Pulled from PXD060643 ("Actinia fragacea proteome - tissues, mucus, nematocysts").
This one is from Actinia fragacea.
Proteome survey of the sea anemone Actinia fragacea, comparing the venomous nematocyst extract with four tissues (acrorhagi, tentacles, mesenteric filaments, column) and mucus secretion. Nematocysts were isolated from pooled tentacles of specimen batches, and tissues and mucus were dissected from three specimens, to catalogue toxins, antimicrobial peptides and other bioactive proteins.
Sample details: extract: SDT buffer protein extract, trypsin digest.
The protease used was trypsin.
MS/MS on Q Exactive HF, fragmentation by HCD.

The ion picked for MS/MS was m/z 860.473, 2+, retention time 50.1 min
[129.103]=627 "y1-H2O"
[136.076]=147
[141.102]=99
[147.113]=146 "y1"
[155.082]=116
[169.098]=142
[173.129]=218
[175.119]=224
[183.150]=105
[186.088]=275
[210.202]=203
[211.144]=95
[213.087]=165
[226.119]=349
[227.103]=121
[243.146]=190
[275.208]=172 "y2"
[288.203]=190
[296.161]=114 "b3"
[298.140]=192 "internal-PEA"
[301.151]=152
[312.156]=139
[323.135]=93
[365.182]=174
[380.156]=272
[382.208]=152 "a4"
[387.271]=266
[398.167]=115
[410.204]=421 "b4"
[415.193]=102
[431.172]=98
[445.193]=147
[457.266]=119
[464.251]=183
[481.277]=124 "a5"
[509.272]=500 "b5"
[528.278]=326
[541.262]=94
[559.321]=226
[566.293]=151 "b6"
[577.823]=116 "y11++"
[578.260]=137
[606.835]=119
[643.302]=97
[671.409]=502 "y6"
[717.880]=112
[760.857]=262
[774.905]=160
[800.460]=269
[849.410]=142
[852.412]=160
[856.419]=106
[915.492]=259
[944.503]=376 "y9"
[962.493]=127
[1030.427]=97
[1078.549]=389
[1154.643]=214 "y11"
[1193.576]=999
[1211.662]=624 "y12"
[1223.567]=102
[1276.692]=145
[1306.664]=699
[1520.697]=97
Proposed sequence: (-17.03)-QLANVGPIGTDPEAVKK
Certainty: 99%
PTMs: cyclisation to pyroglutamate on the N-terminus
Calculated mass: 1718.9203 Da
Matched intensity: 32%
Bond coverage: 8 of 16
Neutral mass: 1718.931 Da
Looks chimeric with: GDNKIDYDQIGDVLR (2+), giving 175.119 y1; 288.203 y2; 387.271 y3; 415.193 b4; 528.278 b5; 559.321 y5; 643.302 b6; 800.460 y7; 915.492 y8; 1078.549 y9; 1193.576 y10; 1306.664 y11